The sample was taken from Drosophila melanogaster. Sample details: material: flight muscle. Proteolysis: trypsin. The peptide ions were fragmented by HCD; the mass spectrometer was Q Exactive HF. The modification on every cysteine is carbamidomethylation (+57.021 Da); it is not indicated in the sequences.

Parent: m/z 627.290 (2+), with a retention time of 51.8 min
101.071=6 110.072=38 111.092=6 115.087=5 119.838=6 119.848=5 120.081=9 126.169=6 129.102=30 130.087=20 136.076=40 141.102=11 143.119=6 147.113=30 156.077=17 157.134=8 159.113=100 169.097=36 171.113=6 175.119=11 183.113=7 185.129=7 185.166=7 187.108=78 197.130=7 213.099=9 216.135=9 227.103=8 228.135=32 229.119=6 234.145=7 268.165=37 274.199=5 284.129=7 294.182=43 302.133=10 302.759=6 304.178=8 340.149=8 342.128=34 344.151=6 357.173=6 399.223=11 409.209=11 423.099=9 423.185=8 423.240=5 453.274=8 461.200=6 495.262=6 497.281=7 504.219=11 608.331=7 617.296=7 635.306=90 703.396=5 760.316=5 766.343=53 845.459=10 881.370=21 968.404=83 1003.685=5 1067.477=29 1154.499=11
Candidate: VSVSDMPEDFK - 0.99
Bond coverage: 9 of 10
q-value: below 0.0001
Peak identities: 120.081 [Imm-F], 129.102 [y1-H2O], 130.087 [y1-NH3], 147.113 [y1], 159.113 [a2], 169.097 [b2-H2O], 187.108 [b2], 227.103 [int. PE], 268.165 [b3-H2O], 294.182 [y2], 302.133 [int. VSD], 342.128 [int. PED], 409.209 [y3], 617.296 [y5-H2O], 635.306 [y5], 766.343 [y6], 881.370 [y7], 968.404 [y8], 1067.477 [y9], 1154.499 [y10]